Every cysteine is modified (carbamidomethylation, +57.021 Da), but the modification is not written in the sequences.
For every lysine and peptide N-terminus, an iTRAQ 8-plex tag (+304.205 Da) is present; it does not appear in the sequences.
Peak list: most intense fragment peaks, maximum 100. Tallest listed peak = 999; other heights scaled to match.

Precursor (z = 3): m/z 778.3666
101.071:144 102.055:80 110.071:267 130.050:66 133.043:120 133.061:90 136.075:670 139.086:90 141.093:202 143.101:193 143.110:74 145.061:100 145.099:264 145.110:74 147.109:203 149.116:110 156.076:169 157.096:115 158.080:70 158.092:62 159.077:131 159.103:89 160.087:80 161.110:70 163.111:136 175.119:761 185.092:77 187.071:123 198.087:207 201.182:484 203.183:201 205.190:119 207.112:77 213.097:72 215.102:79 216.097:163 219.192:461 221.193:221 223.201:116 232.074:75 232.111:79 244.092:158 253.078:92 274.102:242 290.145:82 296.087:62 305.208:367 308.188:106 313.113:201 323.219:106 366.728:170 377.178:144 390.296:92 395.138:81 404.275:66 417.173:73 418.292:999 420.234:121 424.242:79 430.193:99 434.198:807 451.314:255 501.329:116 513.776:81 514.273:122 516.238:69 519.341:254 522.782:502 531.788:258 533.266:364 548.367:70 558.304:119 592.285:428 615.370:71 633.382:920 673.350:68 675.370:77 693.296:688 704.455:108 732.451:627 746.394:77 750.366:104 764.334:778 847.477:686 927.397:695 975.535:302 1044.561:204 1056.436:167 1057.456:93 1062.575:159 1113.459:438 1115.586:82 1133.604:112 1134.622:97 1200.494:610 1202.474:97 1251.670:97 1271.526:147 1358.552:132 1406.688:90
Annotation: y1 +R = 175.119, y2 +D = 290.145, y3 +S = 377.178, y4 +G = 434.198, y5 +V = 533.266, y6 +C = 693.296, y7 +A = 764.334, y8 +Y = 927.397, y9 +E = 1056.436, y10 +G = 1113.459, y11 +S = 1200.494, y12 +A = 1271.526, y13 +S = 1358.552, b1 +L = 418.292, b2 +T = 519.341, b3 +N = 633.382, b4 +V = 732.451, b5 +D = 847.477, b6 +Q = 975.535, b7 +S = 1062.575, b8 +A = 1133.604, b11 +SGE = 1406.688, y1-NH3 = 158.092, y4-NH3 = 417.173, y5-NH3 = 516.238, b2-H2O = 501.329, b3-H2O = 615.370, b7-H2O = 1044.561, b8-H2O = 1115.586, a1 = 390.296, a4 = 704.455, SG internal = 145.061, VG internal = 157.096, SA internal = 159.077, GE internal = 187.071, TN-H2O internal = 198.087, VD internal = 215.102, TN internal = 216.097, AC internal = 232.074, DQ internal = 244.092, SGE internal = 274.102, YAC internal = 395.138, TNVD internal = 430.193, imm(Q) = 101.071, imm(E) = 102.055, imm(C(cam)) = 133.043, imm(Y) = 136.075
Peptide call: LTNVDQSASGEYACVGSDR, 0.99
Elemental formula: C88[13C]7H153N28[15N]O37S | Backbone bonds with an ion: 18 of 18 | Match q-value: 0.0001 | From protein: Putative basement membrane-specific heparan sulfate proteoglycan core protein isoform X11 (C7M84_005268, A0A3R7SUV3) | Location: 1248-1266 | Precursor neutral mass: 2332.078 Da | Peptide ends: one end was not made by the enzyme

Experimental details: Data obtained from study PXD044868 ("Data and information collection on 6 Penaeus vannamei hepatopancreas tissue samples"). This one is from Penaeus vannamei. Sample conditions: material: hepatopancreas; treatment: white spot syndrome virus infection; time: 12 h post infection. Enzyme used for proteolysis: trypsin. Data acquired on Q Exactive HF.